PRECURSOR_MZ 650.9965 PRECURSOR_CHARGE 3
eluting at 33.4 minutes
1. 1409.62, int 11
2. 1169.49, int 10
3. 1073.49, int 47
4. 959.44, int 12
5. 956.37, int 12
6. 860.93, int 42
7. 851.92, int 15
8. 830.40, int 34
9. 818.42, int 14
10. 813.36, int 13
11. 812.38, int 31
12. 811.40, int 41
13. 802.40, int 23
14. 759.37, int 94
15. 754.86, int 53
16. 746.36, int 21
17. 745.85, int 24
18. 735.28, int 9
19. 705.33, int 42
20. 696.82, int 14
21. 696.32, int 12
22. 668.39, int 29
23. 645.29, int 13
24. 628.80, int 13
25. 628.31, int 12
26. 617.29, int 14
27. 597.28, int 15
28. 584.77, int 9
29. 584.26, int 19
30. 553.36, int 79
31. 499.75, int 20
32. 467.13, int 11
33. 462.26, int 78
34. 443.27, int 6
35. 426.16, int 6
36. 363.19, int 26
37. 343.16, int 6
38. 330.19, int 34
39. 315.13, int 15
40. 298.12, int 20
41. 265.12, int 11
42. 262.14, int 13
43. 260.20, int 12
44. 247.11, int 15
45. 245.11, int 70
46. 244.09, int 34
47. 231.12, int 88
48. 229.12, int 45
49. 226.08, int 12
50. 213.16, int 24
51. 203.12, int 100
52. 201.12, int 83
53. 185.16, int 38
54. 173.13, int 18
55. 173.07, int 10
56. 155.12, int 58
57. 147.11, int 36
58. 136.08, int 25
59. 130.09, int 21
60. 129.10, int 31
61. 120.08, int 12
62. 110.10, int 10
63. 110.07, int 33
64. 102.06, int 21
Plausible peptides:
1. VMVIVTDGESHDN(deam)HRLK (very strong)
Mass error: +2.4 ppm
Matched intensity: 51%
Bond coverage: 9 of 16
Matched peaks:
mz,ion
102.06,immonium E
110.07,immonium H
129.10,y(1)-H2O
130.09,y(1)-NH3
147.11,y(1)
173.13,int VT-CO
185.16,int VI-CO
201.12,int VT
203.12,a(2)
213.16,int VI
231.12,b(2)
260.20,y(2)
330.19,b(3)
443.27,b(4)
553.36,y(4)
597.28,y(10)^2
668.39,y(5)
696.32,y(12)-H2O^2
696.82,y(12)-NH3^2
705.33,y(12)^2
745.85,y(13)-H2O^2
754.86,y(13)^2
802.40,y(14)-H2O^2
811.40,y(14)^2
851.92,y(15)-H2O^2
860.93,y(15)^2

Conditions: The sample is from Homo sapiens. Sample details: method: Q Exactive, LC-MS/MS. Proteins were proteolysed with trypsin. Fragmentation type: HCD.